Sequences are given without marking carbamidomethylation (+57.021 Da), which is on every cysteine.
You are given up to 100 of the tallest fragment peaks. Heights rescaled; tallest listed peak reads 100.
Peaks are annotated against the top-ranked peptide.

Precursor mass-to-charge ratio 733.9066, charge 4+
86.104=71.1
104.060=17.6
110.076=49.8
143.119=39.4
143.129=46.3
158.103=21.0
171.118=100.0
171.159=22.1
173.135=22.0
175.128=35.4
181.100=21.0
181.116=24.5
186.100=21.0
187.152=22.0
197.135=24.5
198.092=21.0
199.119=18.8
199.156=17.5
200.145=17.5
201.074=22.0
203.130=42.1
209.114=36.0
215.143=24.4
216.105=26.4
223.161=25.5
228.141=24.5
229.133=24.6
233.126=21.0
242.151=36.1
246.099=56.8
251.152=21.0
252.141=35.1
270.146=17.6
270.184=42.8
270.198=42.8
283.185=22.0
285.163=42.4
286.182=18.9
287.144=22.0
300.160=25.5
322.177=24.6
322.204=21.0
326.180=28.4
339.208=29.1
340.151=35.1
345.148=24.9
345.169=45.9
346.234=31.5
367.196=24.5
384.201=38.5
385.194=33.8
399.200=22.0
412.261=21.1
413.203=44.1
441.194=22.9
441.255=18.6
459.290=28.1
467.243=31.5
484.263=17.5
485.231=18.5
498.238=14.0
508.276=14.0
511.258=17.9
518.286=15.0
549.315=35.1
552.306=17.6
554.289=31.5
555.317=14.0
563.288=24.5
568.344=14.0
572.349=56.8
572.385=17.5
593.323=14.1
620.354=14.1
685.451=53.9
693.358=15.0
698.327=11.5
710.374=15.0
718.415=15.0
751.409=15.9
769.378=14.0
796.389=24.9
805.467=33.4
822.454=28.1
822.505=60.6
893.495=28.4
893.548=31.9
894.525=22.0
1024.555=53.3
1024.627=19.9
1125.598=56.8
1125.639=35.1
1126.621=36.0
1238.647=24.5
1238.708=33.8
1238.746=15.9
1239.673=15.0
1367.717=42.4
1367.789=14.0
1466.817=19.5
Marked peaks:
572.35 y5
685.45 y6 +L
822.51 y7 +H
893.55 y8 +A
1024.56 y9 +M
1125.64 y10 +T
1238.71 y11 +L
270.18 b3 +GIV
1466.82 b15
555.32 y5-NH3
805.47 y7-NH3
143.12 a2
First choice: GIVVMNIPTANTIAAVELTMAHLINAVR [0.90]
PTMs: none
Elemental formula: C129H222N36O37S2
Monoisotopic mass: 2931.6038 Da
Error: -2.2 ppm
Cleavages seen: 9 of 27
Observed mass: 2931.597 Da

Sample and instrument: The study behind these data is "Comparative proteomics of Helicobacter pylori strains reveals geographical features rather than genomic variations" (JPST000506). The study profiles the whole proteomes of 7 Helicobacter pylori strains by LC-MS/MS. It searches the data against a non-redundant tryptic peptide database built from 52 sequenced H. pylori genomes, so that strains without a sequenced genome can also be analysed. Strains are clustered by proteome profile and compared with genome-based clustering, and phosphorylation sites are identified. The digestion used trypsin.